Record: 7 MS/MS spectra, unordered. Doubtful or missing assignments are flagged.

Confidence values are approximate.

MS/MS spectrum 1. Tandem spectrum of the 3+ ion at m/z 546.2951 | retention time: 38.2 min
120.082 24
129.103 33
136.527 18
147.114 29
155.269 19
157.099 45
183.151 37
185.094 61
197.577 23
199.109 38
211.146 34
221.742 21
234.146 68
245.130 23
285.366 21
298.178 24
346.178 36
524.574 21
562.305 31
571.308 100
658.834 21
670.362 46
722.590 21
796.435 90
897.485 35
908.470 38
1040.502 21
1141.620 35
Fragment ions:
m/z 120.082: immonium F
m/z 129.103: y1-18
m/z 147.114: y1
m/z 157.099: internal-PS-28
m/z 183.151: a2
m/z 185.094: internal-PS
m/z 199.109: internal-PT
m/z 211.146: b2
m/z 234.146: y2
m/z 245.130: internal-PF
m/z 298.178: b3
m/z 346.178: internal-TPF
m/z 562.305: y10-18^2+
m/z 571.308: y10^2+
m/z 670.362: y12^2+
m/z 796.435: y7
m/z 897.485: y8
Best match: LPSPTPFTPPRPDSK 99%

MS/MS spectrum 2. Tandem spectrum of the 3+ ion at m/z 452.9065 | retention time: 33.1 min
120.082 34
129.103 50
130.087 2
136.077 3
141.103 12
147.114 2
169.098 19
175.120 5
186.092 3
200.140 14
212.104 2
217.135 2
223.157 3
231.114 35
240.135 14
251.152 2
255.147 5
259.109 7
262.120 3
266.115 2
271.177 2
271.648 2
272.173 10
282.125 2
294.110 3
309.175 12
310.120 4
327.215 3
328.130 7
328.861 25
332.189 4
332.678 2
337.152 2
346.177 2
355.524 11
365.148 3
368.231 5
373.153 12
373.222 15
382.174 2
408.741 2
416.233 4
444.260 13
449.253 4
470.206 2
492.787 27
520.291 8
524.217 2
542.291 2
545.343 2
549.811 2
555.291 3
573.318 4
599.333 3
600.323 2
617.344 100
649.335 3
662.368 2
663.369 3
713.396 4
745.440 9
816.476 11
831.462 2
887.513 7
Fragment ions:
m/z 120.082: immonium F
m/z 141.103: internal-PA-28
m/z 169.098: internal-PA
m/z 175.120: y1
m/z 200.140: internal-AK
m/z 212.104: internal-NP
m/z 231.114: a2
m/z 240.135: internal-PAA
m/z 255.147: y2-17
m/z 259.109: b2
m/z 262.120: internal-FN
m/z 271.177: internal-AAK
m/z 272.173: y2
m/z 309.175: y5^2+
m/z 328.861: y9^3+
m/z 346.177: internal-PFT
m/z 368.231: internal-PAAK
m/z 373.153: b3
m/z 373.222: y3
m/z 408.741: y7^2+
m/z 444.260: y8^2+
m/z 470.206: b4
m/z 492.787: y9^2+
m/z 520.291: y4
m/z 524.217: b5-17
m/z 549.811: y10^2+
m/z 599.333: y5-18
m/z 600.323: y5-17
m/z 617.344: y5
m/z 745.440: y6
m/z 816.476: y7
m/z 887.513: y8
Best match: (-18.01)-EFNPAAKPFTPR 75%

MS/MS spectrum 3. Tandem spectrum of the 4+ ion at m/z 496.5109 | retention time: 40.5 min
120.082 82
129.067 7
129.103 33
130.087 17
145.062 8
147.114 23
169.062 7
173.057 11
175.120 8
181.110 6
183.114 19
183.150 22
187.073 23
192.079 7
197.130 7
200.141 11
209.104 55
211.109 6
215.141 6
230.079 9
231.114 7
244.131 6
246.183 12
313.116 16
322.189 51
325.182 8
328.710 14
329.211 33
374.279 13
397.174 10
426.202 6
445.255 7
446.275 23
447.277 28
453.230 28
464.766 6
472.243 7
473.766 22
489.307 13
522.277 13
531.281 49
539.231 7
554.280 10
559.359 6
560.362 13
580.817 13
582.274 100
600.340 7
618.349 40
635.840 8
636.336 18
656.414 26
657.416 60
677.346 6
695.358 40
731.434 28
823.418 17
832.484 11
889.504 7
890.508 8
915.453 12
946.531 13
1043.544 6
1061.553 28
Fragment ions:
m/z 129.103: y1-18
m/z 130.087: y1-17
m/z 145.062: internal-N(+0.98)G-28
m/z 147.114: y1
m/z 173.057: internal-N(+0.98)G
m/z 181.110: a2
m/z 197.130: internal-TI-18
m/z 209.104: b2
m/z 215.141: internal-TI
m/z 230.079: internal-N(+0.98)GG
m/z 244.131: internal-DK
m/z 246.183: y2
m/z 322.189: b3
m/z 374.279: y3
m/z 445.255: y8^2+
m/z 453.230: b4
m/z 464.766: y9-18^2+
m/z 472.243: internal-EDKV
m/z 473.766: y9^2+
m/z 489.307: y4
m/z 522.277: y10-18^2+
m/z 531.281: y10^2+
m/z 554.280: a5
m/z 580.817: y11^2+
m/z 582.274: b5
m/z 600.340: y5-18
m/z 618.349: y5
m/z 635.840: y12-18^2+
m/z 636.336: y12-17^2+
m/z 677.346: b6-18
m/z 695.358: b6
m/z 731.434: y6
m/z 823.418: b7
m/z 832.484: y7
m/z 889.504: y8
m/z 946.531: y9
m/z 1043.544: y10-18
m/z 1061.553: y10
Best match: AHIMEIQVN(+0.98)GGTIEDKVK 90%

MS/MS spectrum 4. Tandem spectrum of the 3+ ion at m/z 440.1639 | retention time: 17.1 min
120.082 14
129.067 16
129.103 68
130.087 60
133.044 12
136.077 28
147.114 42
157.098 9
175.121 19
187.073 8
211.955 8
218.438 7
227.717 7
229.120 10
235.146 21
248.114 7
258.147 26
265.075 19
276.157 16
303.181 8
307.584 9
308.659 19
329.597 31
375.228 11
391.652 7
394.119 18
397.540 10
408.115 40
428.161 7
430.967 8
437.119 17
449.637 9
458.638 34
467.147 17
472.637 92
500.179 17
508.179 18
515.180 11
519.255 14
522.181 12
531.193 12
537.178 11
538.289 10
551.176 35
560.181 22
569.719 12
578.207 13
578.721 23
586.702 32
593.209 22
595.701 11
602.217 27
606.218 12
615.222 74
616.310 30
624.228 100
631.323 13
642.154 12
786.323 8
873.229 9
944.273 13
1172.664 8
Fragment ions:
m/z 129.067: b2
m/z 129.103: y1-18
m/z 130.087: y1-17
m/z 133.044: immonium C(cam)
m/z 147.114: y1
m/z 258.147: y2-18
m/z 276.157: y2
m/z 375.228: y3
m/z 391.652: y6-18^2+
m/z 522.181: y8-18^2+
m/z 531.193: y8^2+
m/z 586.702: y9-18^2+
m/z 615.222: y10-18^2+
m/z 624.228: y10^2+
m/z 944.273: b8
Best match: AGEC(+57.02)TEEEVEK with a calcium ion in place of two protons (+37.947 Da) (unlocalised) 90%

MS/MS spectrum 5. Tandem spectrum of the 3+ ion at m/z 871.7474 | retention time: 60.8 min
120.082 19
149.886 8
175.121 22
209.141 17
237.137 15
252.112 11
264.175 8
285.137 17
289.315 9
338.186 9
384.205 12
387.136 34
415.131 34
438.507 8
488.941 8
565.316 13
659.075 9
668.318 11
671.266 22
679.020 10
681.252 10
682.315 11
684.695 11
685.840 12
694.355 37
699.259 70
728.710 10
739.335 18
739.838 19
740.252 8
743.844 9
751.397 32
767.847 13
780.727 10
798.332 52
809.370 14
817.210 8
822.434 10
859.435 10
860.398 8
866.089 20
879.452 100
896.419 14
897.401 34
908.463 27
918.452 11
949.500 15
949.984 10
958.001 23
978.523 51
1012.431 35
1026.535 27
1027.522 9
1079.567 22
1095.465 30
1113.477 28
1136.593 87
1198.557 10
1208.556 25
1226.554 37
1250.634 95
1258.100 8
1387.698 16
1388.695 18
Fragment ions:
m/z 120.082: immonium F
m/z 175.121: y1
m/z 209.141: internal-HV-28
m/z 237.137: internal-HV
m/z 252.112: internal-HN
m/z 285.137: internal-FH
m/z 338.186: y2
m/z 384.205: internal-VFH
m/z 387.136: a4
m/z 415.131: b4
m/z 565.316: y4
m/z 671.266: a6
m/z 681.252: b6-18
m/z 682.315: b12^2+
m/z 685.840: y12-17^2+
m/z 694.355: y12^2+
m/z 699.259: b6
m/z 739.335: b13^2+
m/z 739.838: b13^2+ isotope
m/z 751.397: y5
m/z 767.847: b14^2+
m/z 798.332: b7
m/z 809.370: b15-18^2+
m/z 822.434: y6
m/z 866.089: prec-17^3+
m/z 879.452: y7
m/z 896.419: b17^2+
m/z 897.401: b8
m/z 908.463: y16^2+
m/z 949.500: y17-17^2+
m/z 958.001: y17^2+
m/z 978.523: y8
m/z 1012.431: b9
m/z 1026.535: y18^2+
m/z 1079.567: y9
m/z 1095.465: b10-18
m/z 1113.477: b10
m/z 1136.593: y10
m/z 1208.556: b11-18
m/z 1226.554: b11
m/z 1250.634: y11
m/z 1387.698: y12
m/z 1388.695: y12 isotope
Best match: C(+39.99)GDVFHVVDTLHNGTVGAWQVYR 70%

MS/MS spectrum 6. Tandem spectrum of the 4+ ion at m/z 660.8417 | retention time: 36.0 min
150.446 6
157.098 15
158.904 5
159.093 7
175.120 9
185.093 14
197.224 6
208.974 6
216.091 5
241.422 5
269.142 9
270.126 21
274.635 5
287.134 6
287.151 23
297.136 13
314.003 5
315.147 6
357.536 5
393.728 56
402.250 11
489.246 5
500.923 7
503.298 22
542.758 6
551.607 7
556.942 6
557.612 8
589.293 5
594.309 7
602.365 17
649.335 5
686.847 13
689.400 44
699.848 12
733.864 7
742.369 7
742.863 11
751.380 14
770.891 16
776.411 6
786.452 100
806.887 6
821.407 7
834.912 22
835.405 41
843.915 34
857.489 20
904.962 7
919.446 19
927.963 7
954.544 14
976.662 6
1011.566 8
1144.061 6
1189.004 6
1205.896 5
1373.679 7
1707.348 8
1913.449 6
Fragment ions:
m/z 157.098: internal-PS-28
m/z 159.093: immonium W
m/z 175.120: y1
m/z 185.093: internal-PS
m/z 287.151: a2
m/z 297.136: b2-18
m/z 315.147: b2
m/z 393.728: y7^2+
m/z 402.250: y3
m/z 503.298: y4
m/z 602.365: y5
m/z 689.400: y6
m/z 742.369: b13-18^2+
m/z 742.863: b13-17^2+
m/z 751.380: b13^2+
m/z 786.452: y7
m/z 806.887: b14-17^2+
m/z 834.912: b15-18^2+
m/z 835.405: b15-17^2+
m/z 843.915: b15^2+
m/z 857.489: y8
m/z 919.446: b17-17^2+
m/z 927.963: b17^2+
m/z 954.544: y9
m/z 1011.566: y10
Best match: QWPARPGLQHQN(+0.98)SQGPAPSVTLNR 55% / QWPARPGLQHQ(+0.98)NSQGPAPSVTLNR 15% / QWPARPGLQ(+0.98)HQNSQGPAPSVTLNR 15%
The peaks do not settle the modification site.

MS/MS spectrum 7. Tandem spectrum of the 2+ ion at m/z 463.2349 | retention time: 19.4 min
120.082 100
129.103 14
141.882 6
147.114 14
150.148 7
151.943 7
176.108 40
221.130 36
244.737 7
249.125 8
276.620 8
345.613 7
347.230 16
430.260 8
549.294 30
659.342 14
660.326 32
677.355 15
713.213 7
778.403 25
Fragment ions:
m/z 120.082: immonium F
m/z 129.103: y1-18
m/z 147.114: y1
m/z 221.130: a2
m/z 249.125: b2
m/z 347.230: y3
m/z 549.294: y5
m/z 659.342: y6-18
m/z 660.326: y6-17
m/z 677.355: y6
m/z 778.403: y7
Best match: FTQSN(+0.98)SLK 98%

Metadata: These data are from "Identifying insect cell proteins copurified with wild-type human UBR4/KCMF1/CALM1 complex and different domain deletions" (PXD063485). The biological source of the sample is Trichoplusia ni. Recorded for this sample: strain: High Five cells; material: purified recombinant human UBR4/KCMF1/CALM1 complex with copurified insect proteins; extract: HisTrap affinity and size-exclusion purification. enzyme=trypsin. Instrument used: Orbitrap Exploris 480. Fragmentation used: HCD.